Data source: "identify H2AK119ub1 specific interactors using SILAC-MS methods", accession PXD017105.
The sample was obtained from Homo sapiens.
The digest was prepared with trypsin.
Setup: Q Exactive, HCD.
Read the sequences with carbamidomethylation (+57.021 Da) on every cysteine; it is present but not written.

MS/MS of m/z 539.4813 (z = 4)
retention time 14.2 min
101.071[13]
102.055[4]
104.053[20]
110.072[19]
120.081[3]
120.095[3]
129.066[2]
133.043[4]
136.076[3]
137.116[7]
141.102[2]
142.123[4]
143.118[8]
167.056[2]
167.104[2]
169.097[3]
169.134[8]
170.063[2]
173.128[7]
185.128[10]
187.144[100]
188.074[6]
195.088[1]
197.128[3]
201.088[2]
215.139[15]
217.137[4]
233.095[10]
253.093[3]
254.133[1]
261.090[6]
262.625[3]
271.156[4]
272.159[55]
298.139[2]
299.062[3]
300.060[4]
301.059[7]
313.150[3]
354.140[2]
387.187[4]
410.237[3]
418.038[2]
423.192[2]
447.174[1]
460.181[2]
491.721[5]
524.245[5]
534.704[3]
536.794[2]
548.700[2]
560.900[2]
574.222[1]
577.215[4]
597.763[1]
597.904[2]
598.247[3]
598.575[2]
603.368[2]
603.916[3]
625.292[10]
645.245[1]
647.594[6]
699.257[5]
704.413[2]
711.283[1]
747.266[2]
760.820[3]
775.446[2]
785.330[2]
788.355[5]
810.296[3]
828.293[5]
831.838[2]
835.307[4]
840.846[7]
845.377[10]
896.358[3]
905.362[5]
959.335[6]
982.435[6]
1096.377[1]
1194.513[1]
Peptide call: TLMECCR[+10.0083]PDHGYTHDSR[+10.0083]
Reliability: 99%
Mods: a heavy SILAC label on R7 and a heavy SILAC label on R17 | Chemical formula: C73[13C]12H131N21[15N]8O30S3 | Calculated mass: 2153.8944 Da | Precursor mass error: +0.8 ppm | Share of listed intensity explained: 68% | Cleavages seen: 12 of 16 | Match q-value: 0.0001 | Protein: E3 ubiquitin-protein ligase TRIP12 (TRIP12, Q14669) | Protein positions: 1878-1894 | Observed mass: 2153.896 Da | Order not shown by the fragments: T1-L2, C5-R7, P8-D9
Labelled peaks: 102.055: Imm-E | 104.053: Imm-M | 110.072: Imm-H | 133.043: Imm-C(cam) | 136.076: Imm-Y | 185.128: y1 | 187.144: a2 | 195.088: int HG | 197.128: b2-H2O | 215.139: b2 | 233.095: int ME-CO | 253.093: int DH | 261.090: int ME | 262.625: y4 2+ | 272.159: y2 | 313.150: y5 2+ | 354.140: int THD | 387.187: y3 | 423.192: y7 2+ | 491.721: y8 2+ | 524.245: y4 | 560.900: y13 3+ | 597.763: y10 2+ | 603.916: y14 3+ | 625.292: y5 | 647.594: y15 3+ | 788.355: y6 | 831.838: y13-H2O 2+ | 840.846: y13 2+ | 845.377: y7 | 896.358: y14-H2O 2+ | 905.362: y14 2+ | 982.435: y8 | 1194.513: y10